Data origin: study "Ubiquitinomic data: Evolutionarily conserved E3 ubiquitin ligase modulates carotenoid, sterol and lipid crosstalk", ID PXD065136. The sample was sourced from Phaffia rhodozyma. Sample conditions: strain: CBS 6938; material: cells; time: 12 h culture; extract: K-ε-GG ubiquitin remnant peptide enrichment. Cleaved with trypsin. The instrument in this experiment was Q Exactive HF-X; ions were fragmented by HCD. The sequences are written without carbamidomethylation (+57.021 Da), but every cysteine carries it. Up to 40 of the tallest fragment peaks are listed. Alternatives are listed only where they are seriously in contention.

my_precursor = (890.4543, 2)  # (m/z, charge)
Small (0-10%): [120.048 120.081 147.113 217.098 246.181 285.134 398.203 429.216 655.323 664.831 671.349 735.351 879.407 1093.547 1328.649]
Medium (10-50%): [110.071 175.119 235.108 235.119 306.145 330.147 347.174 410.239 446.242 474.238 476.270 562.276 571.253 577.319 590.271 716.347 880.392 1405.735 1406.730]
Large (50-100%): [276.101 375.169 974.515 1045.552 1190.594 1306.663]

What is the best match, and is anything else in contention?
AGM[Oxidation]VVNFAPSNVTTEVK [near certain]

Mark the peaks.
147.113: y1
246.181: y2
476.270: y4
577.319: y5
974.515: y9
1045.552: y10
1306.663: y12
1405.735: y13
276.101: b3
375.169: b4
474.238: b5
735.351: b7
410.239: b5-64
571.253: b6-17
671.349: b7-64
347.174: a4
446.242: a5
398.203: int(PSNV)
120.081: Imm-F
1406.730: y13 iso1

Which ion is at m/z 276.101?
The signal at m/z 276.101 corresponds to b3, namely the first 3 residues (AGM), charge 1+.

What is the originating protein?
Translation elongation factor 1a (A0A0F7SHI4), residues 329 to 345 (shared; other genes: 2).

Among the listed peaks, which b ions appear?
b3, b4, b5 and b7.